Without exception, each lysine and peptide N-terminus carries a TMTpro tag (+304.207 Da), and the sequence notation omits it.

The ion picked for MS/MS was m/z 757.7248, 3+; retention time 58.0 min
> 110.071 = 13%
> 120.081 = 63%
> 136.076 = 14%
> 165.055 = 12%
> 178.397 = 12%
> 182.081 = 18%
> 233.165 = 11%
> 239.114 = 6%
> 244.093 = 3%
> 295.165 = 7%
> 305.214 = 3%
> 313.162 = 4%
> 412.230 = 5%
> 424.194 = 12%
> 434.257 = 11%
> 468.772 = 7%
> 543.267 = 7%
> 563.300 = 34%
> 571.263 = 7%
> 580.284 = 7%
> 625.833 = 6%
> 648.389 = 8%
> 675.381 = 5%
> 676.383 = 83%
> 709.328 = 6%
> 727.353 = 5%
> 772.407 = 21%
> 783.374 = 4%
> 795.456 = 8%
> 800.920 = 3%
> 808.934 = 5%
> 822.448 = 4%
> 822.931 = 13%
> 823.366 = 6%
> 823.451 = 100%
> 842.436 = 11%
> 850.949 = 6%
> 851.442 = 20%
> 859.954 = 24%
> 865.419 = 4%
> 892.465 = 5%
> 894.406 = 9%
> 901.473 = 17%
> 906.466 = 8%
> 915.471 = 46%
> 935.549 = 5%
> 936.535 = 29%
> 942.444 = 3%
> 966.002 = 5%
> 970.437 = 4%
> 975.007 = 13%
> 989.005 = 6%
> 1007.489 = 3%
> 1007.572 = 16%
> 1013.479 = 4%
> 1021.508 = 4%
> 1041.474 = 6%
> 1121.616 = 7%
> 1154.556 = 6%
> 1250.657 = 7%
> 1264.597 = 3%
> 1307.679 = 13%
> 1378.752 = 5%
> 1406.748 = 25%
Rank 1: EEIFIANEGVHTGQFIY
Match probability: 0.99
Next best: n/a
Monoisotopic mass: 2270.1544 Da
Explained intensity: 73%
Bonds covered: 16 of 16
Source protein: Large ribosomal subunit protein uL2B (RPL2B, P0CX46)
Measured neutral mass: 2270.153 Da
Peak assignments:
110.071: immonium H
120.081: immonium F
136.076: immonium Y
182.081: y1
239.114: internal HT
244.093: internal NE
295.165: y2
305.214: intact tag
424.194: internal HTGQ
434.257: b1
563.300: b2
648.389: a3
676.383: b3
772.407: b11++
795.456: a4
822.931: b12++
823.451: b4
842.436: b13-H2O++
851.442: b13++
865.419: y7
906.466: b14-H2O++
915.471: b14++
936.535: b5
989.005: b15++
1007.572: b6
1021.508: y9
1121.616: b7
1250.657: b8
1264.597: y11
1307.679: b9
1378.752: a10
1406.748: b10

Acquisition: Biological source: Saccharomyces cerevisiae. Sample conditions: strain: W303; material: cells; genotype: wild type; medium: YEPD (yeast extract, peptone, glucose); method: TMT isobaric labelling. Protein cleavage by trypsin. Ions fragmented via HCD.